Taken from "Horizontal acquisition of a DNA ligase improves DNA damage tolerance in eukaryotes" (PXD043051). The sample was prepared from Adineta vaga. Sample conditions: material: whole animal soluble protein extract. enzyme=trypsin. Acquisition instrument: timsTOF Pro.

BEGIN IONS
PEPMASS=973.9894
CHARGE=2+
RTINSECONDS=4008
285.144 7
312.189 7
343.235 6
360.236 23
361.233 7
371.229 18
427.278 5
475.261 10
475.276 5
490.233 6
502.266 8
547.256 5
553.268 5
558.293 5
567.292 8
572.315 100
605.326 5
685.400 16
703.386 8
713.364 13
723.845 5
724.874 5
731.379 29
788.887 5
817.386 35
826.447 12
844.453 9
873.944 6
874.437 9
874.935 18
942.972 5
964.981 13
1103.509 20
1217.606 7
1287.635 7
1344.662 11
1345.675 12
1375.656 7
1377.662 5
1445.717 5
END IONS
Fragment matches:
y3 +GKR	360.236
y4 +N(deam)	475.261
y5 +P	572.315
y6 +L	685.400
y9 +EC(cam)E	1103.509
y11 +AL	1287.635
y12 +G	1344.662
y13 +T	1445.717
y14²⁺ +M	788.887
y15²⁺ +G	817.386
y16²⁺ +I	873.944
b4	371.229
b5 +M	502.266
b8 +TGA	731.379
b9 +L	844.453
b13	1375.656
b8-H2O	713.364
b9-H2O	826.447
a4	343.235
prec-H2O²⁺	964.981
y12 13C	1345.675
Proposed peptides:
1. SLIGMTGALEC(cam)ELPN(deam)GKR, probability 99%
Formula: C81H139N23O28S2; Share of listed intensity explained: 74%; Cleavages seen: 12 of 17; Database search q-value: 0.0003; Measured neutral mass: 1945.964 Da; Stretches of unproven order: S1-L2, E10-E12, G16-R18